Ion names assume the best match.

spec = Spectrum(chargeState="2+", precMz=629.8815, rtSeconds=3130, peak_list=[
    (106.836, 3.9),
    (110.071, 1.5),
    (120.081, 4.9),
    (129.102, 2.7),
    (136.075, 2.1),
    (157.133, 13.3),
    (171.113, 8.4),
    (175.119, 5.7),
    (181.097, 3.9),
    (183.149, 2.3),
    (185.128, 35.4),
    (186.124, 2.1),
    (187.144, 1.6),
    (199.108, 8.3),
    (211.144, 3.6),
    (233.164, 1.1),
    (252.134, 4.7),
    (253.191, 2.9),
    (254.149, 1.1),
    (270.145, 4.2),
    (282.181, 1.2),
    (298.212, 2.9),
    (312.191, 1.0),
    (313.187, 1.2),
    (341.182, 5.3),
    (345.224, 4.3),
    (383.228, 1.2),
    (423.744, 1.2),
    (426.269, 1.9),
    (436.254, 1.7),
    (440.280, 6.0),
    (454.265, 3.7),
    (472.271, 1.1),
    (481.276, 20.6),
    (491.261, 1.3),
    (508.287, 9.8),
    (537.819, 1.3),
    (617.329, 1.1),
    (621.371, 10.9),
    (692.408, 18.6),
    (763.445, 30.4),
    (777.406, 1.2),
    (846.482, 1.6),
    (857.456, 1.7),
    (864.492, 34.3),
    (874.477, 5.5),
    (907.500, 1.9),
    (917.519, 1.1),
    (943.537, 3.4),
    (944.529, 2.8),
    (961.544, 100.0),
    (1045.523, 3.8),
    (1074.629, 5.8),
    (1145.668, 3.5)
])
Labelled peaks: 175.12 y1 +R, 345.22 y3 +GL, 508.29 y4 +Y, 621.37 y5 +L, 692.41 y6 +A, 763.45 y7 +A, 864.49 y8 +T, 961.54 y9 +P, 481.28 y9^2, 1074.63 y10 +L, 537.82 y10^2, 1145.67 y11 +A, 185.13 b2 +LA, 298.21 b3 +L, 491.26 y4-NH3, 846.48 y8-H2O, 423.74 y8-H2O^2, 943.54 y9-H2O, 472.27 y9-H2O^2, 157.13 a2, 171.11 int(GL), 181.10 int(PT-H2O), 183.15 int(LP-CO), 199.11 int(PT), 211.14 int(LP), 252.13 int(PTA-H2O), 270.15 int(PTA), 282.18 int(ALP), 312.19 int(LPT), 341.18 int(PTAA), 383.23 int(ALPT), 454.27 int(PTAAL), 617.33 int(PTAALY), 136.08 immonium Y
Possible identities:
1. LALPTAALYGLR (secure, 99%)
Molecular formula: C59H99N15O15 | Precursor error: +3.1 ppm | Matched intensity: 88% | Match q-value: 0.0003 | Protein: Tensin-2 (TNS2, Q63HR2) | Residues: 697-708 | Species: Homo sapiens

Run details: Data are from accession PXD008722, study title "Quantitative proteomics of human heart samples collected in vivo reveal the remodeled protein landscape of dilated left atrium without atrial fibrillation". The sample was taken from Homo sapiens. The sample: material: right atrium biopsy; clinical group: mitral valve regurgitation; fraction: 6. Protease used: trypsin. Spectra were recorded on Q Exactive using HCD fragmentation.